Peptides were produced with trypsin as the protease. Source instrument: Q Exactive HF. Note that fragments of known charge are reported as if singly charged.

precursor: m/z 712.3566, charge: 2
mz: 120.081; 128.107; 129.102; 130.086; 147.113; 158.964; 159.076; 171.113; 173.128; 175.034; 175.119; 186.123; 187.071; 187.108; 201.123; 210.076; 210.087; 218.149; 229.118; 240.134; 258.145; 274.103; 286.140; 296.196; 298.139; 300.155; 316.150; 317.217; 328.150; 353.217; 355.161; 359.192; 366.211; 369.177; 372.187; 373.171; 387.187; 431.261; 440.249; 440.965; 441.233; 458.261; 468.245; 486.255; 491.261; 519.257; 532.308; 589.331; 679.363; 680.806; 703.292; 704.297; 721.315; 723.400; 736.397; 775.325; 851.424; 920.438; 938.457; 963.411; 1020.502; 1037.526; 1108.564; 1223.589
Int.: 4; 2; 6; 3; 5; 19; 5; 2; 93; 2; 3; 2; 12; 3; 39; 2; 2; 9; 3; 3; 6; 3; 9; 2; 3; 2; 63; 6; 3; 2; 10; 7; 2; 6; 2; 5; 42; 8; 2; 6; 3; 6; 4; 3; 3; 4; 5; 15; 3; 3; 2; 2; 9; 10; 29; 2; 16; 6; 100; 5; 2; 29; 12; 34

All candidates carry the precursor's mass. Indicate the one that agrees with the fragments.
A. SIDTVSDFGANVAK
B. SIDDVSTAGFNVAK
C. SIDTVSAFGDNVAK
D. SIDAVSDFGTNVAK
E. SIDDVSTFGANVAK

D, SIDAVSDFGTNVAK. Match counts for b and y ions: 8 for A, 8 for B, 8 for C, 16 for D and 8 for E.

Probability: 99%
Fragment ions:
  120.081 immonium F
  129.102 y1-H2O
  130.086 y1-NH3
  147.113 y1
  159.076 internal GT
  171.113 internal AV
  173.128 a2
  187.071 internal DA
  187.108 internal VS
  201.123 b2
  218.149 y2
  229.118 internal ID
  240.134 internal AVS-H2O
  258.145 internal AVS
  286.140 internal DAV
  298.139 b3-H2O
  300.155 internal IDA
  316.150 b3
  317.217 y3
  359.192 a4
  369.177 b4-H2O
  372.187 internal GTNV
  373.171 internal DAVS
  387.187 b4
  431.261 y4
  458.261 a5
  468.245 b5-H2O
  486.255 b5
  532.308 y5
  589.331 y6
  736.397 y7
  851.424 y8
  920.438 y9-H2O
  938.457 y9
  1020.502 y10-NH3
  1037.526 y10
  1108.564 y11
  1223.589 y12